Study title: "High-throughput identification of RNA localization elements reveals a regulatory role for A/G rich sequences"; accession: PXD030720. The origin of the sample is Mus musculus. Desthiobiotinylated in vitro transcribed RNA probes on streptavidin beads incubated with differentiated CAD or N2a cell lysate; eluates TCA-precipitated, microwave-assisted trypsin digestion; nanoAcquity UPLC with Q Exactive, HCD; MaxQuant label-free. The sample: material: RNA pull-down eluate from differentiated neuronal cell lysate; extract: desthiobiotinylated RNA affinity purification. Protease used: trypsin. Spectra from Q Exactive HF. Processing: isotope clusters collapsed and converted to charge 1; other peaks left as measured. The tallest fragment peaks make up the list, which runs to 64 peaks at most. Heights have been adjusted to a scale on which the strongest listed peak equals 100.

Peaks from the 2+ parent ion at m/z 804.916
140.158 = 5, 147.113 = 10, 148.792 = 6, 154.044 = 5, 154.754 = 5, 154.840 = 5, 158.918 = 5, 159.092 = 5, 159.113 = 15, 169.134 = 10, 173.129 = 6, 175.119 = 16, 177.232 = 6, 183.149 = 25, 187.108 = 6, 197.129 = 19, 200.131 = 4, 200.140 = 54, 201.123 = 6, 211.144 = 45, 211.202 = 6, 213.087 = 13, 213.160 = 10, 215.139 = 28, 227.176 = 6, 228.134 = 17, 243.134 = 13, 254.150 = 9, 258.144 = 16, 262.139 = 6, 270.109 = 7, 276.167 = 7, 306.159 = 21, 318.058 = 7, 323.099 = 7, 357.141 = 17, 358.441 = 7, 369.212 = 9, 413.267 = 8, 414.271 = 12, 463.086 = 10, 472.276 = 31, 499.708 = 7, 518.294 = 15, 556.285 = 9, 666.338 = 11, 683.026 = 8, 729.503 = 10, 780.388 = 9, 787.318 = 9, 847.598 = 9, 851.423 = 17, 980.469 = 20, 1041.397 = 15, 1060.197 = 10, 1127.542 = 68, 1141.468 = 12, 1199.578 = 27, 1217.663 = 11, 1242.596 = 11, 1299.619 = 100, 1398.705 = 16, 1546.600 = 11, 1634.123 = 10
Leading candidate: LPVTAFEAFDLETR
Estimated confidence: high, 99%
Other candidates: none close
Mods: none
Elemental formula: C74H113N17O23
Matched intensity: 35%
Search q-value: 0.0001
Protein's organism: Mus musculus
Measured neutral mass: 1607.817 Da
Order not shown by the fragments: L1-P2, T4-A5, F9-D10, L11-E12
Fragment ions: 175.119 -> y1, 183.149 -> a2, 211.144 -> b2, 276.167 -> y2, 369.212 -> int(PVTA), 518.294 -> y4, 780.388 -> y6, 851.423 -> y7, 980.469 -> y8, 1127.542 -> y9, 1299.619 -> y11